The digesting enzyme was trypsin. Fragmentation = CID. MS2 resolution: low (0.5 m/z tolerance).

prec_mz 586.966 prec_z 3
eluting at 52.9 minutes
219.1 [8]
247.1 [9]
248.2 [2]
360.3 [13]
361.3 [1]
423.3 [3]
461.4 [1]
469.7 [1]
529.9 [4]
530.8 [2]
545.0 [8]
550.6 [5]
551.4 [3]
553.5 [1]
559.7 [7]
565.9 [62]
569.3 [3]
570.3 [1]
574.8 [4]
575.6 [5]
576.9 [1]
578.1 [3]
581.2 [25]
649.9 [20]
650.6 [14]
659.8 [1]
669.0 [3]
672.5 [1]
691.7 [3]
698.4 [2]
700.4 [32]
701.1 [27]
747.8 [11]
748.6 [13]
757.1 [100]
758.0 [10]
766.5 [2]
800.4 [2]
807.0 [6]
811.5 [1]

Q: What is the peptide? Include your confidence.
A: M(ox)VLTPTYHVYDLYK [0.99]

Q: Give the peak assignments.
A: 219.1 (a2), 247.1 (b2), 360.3 (b3), 361.3 (b3+i), 423.3 (y3), 529.9 (b9²⁺), 581.2 (prec-H2O³⁺), 649.9 (y10²⁺), 669.0 (b11²⁺), 700.4 (y11²⁺), 747.8 (y12-H2O²⁺), 757.1 (y12²⁺)

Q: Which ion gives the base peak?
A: mz=757.1; ion=y12²⁺; description=the last 12 residues (LTPTYHVYDLYK), charge 2+